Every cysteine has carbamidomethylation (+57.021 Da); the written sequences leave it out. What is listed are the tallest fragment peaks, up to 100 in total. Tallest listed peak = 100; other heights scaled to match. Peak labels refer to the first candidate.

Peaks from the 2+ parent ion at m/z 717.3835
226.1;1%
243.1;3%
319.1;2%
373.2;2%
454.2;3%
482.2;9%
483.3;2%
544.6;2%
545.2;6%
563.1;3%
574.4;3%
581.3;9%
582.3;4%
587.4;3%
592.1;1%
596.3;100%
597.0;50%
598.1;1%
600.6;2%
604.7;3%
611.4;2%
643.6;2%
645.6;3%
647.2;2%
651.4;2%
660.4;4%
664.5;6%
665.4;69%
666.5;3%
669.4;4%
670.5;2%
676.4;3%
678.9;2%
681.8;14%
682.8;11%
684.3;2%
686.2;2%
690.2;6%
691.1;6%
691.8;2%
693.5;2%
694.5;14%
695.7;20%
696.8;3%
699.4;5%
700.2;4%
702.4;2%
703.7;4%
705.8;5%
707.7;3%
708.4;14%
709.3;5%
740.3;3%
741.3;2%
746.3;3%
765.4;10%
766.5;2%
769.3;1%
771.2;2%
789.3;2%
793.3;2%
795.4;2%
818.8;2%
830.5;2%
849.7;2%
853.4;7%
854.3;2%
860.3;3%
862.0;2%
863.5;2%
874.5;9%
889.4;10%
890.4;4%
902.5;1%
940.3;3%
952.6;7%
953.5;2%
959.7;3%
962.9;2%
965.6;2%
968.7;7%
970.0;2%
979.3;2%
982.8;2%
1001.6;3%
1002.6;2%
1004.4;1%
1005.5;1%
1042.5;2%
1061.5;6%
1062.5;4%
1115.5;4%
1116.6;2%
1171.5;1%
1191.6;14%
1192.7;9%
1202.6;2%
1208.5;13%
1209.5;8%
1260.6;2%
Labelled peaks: y3 (319.1), y4 (482.2), y5 (581.3), y6 (694.5), y7 (765.4), y9 (965.6), y11 (1191.6), y11^2 (596.3), b2 (243.1), b6 (669.4), b7 (740.3), b8 (853.4), b9 (952.6), b10 (1115.5), b11 (1202.6), y6-H2O (676.4), b6-H2O (651.4), parent-H2O^2 (708.4), y5 M+1 (582.3), b6 M+1 (670.5), y7 M+1 (766.5), b8 M+1 (854.3), b9 M+1 (953.5), b10 M+1 (1116.6), y11 M+1 (1192.7)
Putative IDs:
1. LEPESLAIVYSGR	almost certain, 99%
Modifications: none | Formula: C64H104N16O21 | Calculated mass: 1432.7562 Da | Mass error: -2.6 ppm | Matched intensity: 38% | Backbone bonds with an ion: 8 of 12 | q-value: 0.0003 | Measured neutral mass: 1432.752 Da | Stretches of unproven order: L1-E2, P3-E4, S5-L6, G12-R13

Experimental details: The sample originates from Eubacterium limosum. Recorded for this sample: strain: ATCC 8486; genome: CP019962.1; material: cells; treatment: gamma-butyrobetaine as growth substrate; dose: 50 mM; medium: defined anaerobic low salt medium. Proteins were digested with trypsin. What were the spectra measured on? Orbitrap Fusion. Fragment tolerance: 0.5 m/z.